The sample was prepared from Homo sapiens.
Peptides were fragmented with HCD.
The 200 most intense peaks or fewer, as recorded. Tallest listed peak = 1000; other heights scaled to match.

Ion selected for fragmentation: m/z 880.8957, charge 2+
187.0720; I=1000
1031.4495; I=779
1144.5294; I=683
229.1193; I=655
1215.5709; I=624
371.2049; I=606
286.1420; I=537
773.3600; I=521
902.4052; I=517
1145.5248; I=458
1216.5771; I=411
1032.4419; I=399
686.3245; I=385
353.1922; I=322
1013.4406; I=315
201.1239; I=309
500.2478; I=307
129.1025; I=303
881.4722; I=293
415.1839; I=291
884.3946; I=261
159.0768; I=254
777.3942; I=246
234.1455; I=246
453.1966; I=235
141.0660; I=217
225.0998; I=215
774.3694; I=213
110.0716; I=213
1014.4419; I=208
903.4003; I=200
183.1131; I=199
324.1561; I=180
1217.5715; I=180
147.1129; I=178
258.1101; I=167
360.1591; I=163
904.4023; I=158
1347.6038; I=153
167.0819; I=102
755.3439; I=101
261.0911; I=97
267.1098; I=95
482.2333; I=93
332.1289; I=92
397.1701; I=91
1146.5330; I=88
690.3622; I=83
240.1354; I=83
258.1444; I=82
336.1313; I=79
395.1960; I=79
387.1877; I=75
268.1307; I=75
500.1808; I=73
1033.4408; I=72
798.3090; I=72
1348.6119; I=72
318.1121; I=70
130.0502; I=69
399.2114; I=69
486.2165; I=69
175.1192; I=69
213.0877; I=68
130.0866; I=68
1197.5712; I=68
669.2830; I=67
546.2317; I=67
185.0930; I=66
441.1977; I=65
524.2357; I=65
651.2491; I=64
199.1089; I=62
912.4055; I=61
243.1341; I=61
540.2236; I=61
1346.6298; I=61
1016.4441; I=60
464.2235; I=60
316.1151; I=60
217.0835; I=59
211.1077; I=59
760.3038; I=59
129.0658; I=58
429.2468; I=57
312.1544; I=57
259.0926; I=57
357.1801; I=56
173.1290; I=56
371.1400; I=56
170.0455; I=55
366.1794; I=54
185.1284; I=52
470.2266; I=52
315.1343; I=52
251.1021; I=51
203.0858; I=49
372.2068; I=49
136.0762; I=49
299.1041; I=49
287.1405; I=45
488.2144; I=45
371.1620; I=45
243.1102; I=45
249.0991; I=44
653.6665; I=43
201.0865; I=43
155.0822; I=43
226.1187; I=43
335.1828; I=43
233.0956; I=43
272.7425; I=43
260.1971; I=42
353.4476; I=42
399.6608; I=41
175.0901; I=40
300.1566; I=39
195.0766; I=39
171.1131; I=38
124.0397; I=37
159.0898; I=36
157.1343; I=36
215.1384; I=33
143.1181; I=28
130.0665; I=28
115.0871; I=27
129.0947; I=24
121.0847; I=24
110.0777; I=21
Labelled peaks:
110.0716: Imm-H
129.1025: y1-H2O
130.0866: y1-NH3
147.1129: y1
157.1343: int AL-CO
159.0768: a2
159.0898: Imm-W
175.0901: int MA-CO
185.1284: int AL
187.0720: b2
201.1239: int EV-CO
203.0858: int MA
211.1077: int EV-H2O
215.1384: int LE-CO
217.0835: int ES
225.0998: int HS
229.1193: int EV
233.0956: int EM-CO
234.1455: y2
243.1341: int LE
249.0991: int EH-H2O
258.1444: a3
259.0926: int EE
261.0911: int EM
267.1098: int EH
268.1307: b3-H2O
286.1420: b3
332.1289: int EMA
353.1922: y3-H2O
360.1591: int VEM
371.2049: y3
372.2068: y3 13C
387.1877: a4
397.1701: b4-H2O
415.1839: b4
482.2333: y4-H2O
500.2478: y4
540.2236: int SWEH
546.2317: b5
686.3245: y5
755.3439: y6-H2O
773.3600: y6
774.3694: y6 13C
884.3946: y7-H2O
902.4052: y7
1013.4406: y8-H2O
1014.4419: y8-H2O 13C
1031.4495: y8
1144.5294: y9
1145.5248: y9 13C
1146.5330: y9 13C2
1197.5712: y10-H2O
1215.5709: y10
1216.5771: y10 13C
1217.5715: y10 13C2
Peptide call: GEVEMALEESWEHSK, 0.99
Formula: C75H113N19O28S
Protein: Eukaryotic peptide chain release factor GTP-binding subunit ERF3B (GSPT2, Q8IYD1)
Residues: 140-154
Neutral mass: 1759.777 Da